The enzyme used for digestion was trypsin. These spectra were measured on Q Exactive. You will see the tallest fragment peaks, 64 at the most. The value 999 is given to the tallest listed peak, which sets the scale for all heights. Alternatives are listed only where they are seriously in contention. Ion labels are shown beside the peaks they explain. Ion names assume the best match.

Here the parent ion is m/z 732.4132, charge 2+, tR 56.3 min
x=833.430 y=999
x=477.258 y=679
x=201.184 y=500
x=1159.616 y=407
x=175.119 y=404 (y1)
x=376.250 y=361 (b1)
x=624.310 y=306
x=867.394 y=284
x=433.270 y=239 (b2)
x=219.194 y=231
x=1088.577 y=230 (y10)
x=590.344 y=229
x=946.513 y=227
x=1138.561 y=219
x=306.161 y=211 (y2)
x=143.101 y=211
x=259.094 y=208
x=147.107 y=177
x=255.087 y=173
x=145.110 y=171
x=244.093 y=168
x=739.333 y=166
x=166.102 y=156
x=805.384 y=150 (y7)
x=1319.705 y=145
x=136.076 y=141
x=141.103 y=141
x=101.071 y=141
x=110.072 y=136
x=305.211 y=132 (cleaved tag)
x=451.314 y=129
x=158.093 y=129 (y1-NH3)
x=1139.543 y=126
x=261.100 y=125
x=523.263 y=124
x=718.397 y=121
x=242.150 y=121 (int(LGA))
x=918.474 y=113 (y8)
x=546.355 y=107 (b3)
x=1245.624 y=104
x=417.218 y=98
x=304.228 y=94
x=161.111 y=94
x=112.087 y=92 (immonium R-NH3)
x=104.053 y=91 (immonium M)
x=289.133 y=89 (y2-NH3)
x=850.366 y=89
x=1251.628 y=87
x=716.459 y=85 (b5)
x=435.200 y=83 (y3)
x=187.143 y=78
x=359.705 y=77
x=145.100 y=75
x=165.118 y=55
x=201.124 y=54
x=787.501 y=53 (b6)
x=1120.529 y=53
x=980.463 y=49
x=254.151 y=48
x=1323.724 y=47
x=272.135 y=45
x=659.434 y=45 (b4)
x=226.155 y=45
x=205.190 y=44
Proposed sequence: [+304.2054]-AGLLGALEEMR (confident, 99%)
Elemental formula: C56[13C]7H110N17[15N]O19S; Calculated mass: 1462.8121 Da; Explained intensity: 25%; Protein's organism: Ctenopharyngodon idella; Neutral mass: 1462.812 Da